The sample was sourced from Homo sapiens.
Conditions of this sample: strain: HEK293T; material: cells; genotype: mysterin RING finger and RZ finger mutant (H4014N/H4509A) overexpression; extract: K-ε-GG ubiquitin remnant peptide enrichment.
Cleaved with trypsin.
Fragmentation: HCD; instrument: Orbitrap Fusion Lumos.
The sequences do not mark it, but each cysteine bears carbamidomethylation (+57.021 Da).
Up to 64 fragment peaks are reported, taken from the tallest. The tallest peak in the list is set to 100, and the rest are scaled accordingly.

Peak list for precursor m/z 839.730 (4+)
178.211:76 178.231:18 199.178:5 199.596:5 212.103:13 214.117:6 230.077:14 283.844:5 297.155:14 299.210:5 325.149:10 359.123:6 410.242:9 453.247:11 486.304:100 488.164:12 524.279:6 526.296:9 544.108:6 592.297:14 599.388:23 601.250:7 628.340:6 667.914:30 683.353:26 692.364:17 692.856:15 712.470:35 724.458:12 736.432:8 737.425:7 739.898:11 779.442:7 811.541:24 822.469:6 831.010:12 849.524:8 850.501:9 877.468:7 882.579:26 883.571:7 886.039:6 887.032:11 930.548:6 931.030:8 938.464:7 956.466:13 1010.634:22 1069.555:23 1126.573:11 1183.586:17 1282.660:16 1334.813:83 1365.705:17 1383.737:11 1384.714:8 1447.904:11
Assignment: NDEELNKLLGGVTIAQGGVLPNIQAVLLPK[GG]K
Assignment confidence: 0.99
Chemical formula: C149H255N41O46 | Monoisotopic mass: 3354.8875 Da | Share of listed intensity explained: 69% | Residues the ladder does not order: N1-D2, N6-L8, A15-Q16, G17-V19, P21-I23, P29-K31
Peak assignments:
178.211 76 ?
178.231 18 ?
199.178 5 ?
199.596 5 ?
212.103 13 int(PN)
214.117 6 int(GGV)
230.077 14 b2
283.844 5 ?
297.155 14 ?
299.210 5 ?
325.149 10 ?
359.123 6 b3
410.242 9 ?
453.247 11 int(PNIQ)
486.304 100 y3
488.164 12 b4
524.279 6 ?
526.296 9 ?
544.108 6 ?
592.297 14 b11^2
599.388 23 y4
601.250 7 b5
628.340 6 ?
667.914 30 y11^2
683.353 26 b13-H2O^2
692.364 17 b13^2
692.856 15 ?
712.470 35 y5
724.458 12 y12^2
736.432 8 ?
737.425 7 ?
739.898 11 b14-H2O^2
779.442 7 ?
811.541 24 y6
822.469 6 ?
831.010 12 y15^2
849.524 8 ?
850.501 9 ?
877.468 7 ?
882.579 26 y7
883.571 7 ?
886.039 6 ?
887.032 11 ?
930.548 6 y17^2
931.030 8 ?
938.464 7 b8-H2O
956.466 13 b8
1010.634 22 y8
1069.555 23 b9
1126.573 11 b10
1183.586 17 b11
1282.660 16 b12
1334.813 83 y11
1365.705 17 b13-H2O
1383.737 11 b13
1384.714 8 ?
1447.904 11 y12